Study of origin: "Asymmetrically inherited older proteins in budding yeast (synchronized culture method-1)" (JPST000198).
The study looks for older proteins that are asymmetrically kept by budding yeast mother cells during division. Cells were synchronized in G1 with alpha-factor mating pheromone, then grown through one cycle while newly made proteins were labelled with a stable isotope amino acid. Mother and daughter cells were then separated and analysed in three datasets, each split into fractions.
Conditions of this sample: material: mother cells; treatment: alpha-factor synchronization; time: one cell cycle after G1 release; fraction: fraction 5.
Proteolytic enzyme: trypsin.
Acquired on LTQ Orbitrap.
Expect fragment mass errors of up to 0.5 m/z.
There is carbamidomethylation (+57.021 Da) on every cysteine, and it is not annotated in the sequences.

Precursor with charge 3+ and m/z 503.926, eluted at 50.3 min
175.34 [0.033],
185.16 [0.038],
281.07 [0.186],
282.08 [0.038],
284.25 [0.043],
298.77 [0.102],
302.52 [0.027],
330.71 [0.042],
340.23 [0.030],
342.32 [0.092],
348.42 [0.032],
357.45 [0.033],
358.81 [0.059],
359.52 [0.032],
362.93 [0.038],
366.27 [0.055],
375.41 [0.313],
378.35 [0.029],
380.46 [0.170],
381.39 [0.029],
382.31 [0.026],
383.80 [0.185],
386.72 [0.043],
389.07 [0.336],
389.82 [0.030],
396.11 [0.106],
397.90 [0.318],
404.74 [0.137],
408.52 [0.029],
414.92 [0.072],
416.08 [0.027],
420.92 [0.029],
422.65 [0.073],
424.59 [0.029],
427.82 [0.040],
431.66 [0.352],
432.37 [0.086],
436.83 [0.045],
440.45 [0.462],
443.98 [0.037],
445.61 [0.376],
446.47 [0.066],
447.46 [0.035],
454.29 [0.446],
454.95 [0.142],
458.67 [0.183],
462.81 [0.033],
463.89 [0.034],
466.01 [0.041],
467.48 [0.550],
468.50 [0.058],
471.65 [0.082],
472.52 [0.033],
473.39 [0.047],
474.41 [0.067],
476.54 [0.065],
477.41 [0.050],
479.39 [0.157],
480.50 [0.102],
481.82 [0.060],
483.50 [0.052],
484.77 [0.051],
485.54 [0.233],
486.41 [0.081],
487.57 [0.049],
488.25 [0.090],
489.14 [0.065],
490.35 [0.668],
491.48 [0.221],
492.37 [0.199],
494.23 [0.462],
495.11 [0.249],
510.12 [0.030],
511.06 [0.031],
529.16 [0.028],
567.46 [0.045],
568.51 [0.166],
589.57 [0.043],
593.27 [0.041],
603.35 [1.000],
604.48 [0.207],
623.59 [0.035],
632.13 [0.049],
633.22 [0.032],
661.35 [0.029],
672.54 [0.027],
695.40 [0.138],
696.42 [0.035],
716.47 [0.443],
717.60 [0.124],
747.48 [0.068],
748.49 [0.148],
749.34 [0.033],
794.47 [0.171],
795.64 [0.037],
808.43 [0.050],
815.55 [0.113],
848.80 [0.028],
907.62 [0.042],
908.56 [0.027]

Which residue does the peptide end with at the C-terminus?
R = arginine.

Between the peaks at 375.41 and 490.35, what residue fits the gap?
A residue mass of 115.03, that of aspartate (D), matches the observed gap of 114.94.

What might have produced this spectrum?
1. HKDEGQVILDAER (99%)

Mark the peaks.
603.35 = y5, 490.35 = y4, 454.29 = b8(2+), 716.47 = y6, 397.90 = b7(2+), 375.41 = y3, 491.48 = y4 isotope, 604.48 = y5 isotope, 458.67 = y12(3+), 794.47 = b7, 568.51 = b10(2+), 695.40 = b6, 717.60 = y6 isotope, 815.55 = y7, 358.81 = y6(2+), 907.62 = b8, 795.64 = b7 isotope, 696.42 = b6 isotope, 908.56 = b8 isotope

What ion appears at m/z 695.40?
The peak at m/z 695.40 belongs to b6, i.e. the first 6 residues (HKDEGQ), charge 1+.

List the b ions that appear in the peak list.
b6, b7, b8 and b10.